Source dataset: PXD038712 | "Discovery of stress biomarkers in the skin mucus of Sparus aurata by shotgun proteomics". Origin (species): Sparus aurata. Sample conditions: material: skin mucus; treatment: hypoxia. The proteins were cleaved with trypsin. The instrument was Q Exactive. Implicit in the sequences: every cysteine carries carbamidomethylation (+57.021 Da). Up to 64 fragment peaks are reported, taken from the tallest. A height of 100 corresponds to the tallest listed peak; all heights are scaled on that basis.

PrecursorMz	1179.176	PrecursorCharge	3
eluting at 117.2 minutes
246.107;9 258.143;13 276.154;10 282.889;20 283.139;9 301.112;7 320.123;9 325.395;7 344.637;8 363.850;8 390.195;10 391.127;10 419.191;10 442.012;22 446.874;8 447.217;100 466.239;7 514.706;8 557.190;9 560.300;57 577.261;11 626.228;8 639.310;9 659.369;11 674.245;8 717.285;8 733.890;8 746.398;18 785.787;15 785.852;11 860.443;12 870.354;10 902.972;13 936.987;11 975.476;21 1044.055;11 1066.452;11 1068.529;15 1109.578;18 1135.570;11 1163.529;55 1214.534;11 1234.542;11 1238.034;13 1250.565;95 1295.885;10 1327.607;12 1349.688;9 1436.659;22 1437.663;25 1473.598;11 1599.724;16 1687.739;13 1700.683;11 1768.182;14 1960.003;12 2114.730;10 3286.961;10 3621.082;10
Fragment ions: 276.154 y_2+ +EK | 390.195 y_3+ +N | 447.217 y_4+ +G | 560.300 y_5+ +I | 659.369 y_6+ +V | 746.398 y_7+ +S | 860.443 y_8+ +N | 975.476 y_9+ +D | 1163.529 y_11+ +GM | 1250.565 y_12+ +S | 1436.659 y_14+ +SV | 1599.724 y_15+ +Y | 577.261 b_6+ | 1473.598 b_18+ | 258.143 y_2-H2O+ | 1700.683 b_21-H2O+ | 246.107 internal SSA | 301.112 internal GNE | 391.127 internal SGMD | 1437.663 y_14+ M+1
Shortlist:
* ISSASMGGGGGGYGGGGYSASMSYSVSGMDNSVIGNEK (confidence 0.90)
Modifications: none
Calculated monoisotopic mass: 3534.4974 Da
Explained intensity: 55%
Bonds covered: 14 of 37
Protein: Keratin, type I cytoskeletal 13-like (LOC115575999, A0A671WD09)
Position in protein: 50-87
Precursor neutral mass: 3534.506 Da
Stretches of unproven order: I1-M6, G7-Y18, S19-S23, S25-V26, G28-M29, E37-K38